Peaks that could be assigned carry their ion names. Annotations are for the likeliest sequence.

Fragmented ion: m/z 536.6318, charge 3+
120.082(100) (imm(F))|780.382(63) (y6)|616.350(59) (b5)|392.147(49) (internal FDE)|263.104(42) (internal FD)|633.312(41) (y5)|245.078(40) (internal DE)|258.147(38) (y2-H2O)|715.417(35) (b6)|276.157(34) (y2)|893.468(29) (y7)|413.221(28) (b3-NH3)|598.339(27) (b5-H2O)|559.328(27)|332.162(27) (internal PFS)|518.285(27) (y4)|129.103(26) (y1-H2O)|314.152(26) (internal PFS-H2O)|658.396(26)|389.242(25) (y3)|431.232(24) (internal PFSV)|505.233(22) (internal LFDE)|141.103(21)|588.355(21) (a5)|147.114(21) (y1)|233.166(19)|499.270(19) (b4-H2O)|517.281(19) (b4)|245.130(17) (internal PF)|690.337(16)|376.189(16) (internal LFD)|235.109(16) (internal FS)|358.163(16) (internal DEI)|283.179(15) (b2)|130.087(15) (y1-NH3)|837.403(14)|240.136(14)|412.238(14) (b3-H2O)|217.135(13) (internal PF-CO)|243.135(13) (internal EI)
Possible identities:
1) [+57.0215]-KPFSVVLFDEIEK | 70%
Neutral mass: 1606.874 Da

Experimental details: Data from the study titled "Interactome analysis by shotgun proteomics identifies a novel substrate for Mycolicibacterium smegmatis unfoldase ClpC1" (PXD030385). The sample is from Mycolicibacterium smegmatis MC2 155. Experimental condition: strain: MC2155; treatment: anti-FLAG co-immunoprecipitation. Peptides were generated by digestion with trypsin. Data acquired on Q Exactive.